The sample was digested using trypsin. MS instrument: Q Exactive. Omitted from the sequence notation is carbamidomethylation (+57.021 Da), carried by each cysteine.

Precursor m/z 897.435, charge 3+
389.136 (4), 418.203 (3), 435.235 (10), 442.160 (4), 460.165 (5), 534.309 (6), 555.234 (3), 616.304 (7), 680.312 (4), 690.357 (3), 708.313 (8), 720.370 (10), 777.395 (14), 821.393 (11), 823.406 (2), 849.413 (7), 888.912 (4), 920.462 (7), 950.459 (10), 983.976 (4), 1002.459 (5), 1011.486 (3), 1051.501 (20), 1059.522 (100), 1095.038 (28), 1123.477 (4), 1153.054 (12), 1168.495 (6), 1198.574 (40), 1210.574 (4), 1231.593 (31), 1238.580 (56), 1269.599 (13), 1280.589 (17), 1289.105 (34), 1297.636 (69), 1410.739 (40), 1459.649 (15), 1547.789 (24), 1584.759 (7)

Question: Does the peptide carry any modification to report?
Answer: Modifications to report: none.

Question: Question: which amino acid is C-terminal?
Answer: The residue is arginine (R).

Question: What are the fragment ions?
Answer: 435.235 y(3) +PYR, 534.309 y(4) +V, 720.370 y(6) +GE, 849.413 y(7) +E, 950.459 y(8) +T, 1051.501 y(9) +T, 1198.574 y(10) +F, 1297.636 y(11) +V, 1410.739 y(12) +I, 1547.789 y(13) +H, 1059.522 y(18)^2, 1095.038 y(19)^2 +A, 1238.580 y(22)^2 +GDD, 1289.105 y(23)^2 +T, 1280.589 y(23)-NH3^2, 708.313 int PGETWH

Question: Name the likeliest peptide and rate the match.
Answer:
1. ITGDDAPGETWHIVFTTEGEVPYR [confident]

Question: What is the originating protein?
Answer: Ferredoxin--NADP reductase, leaf isozyme 1, chloroplastic (LFNR1, Q9FKW6), residues 94 to 117 (shared; other genes: 2).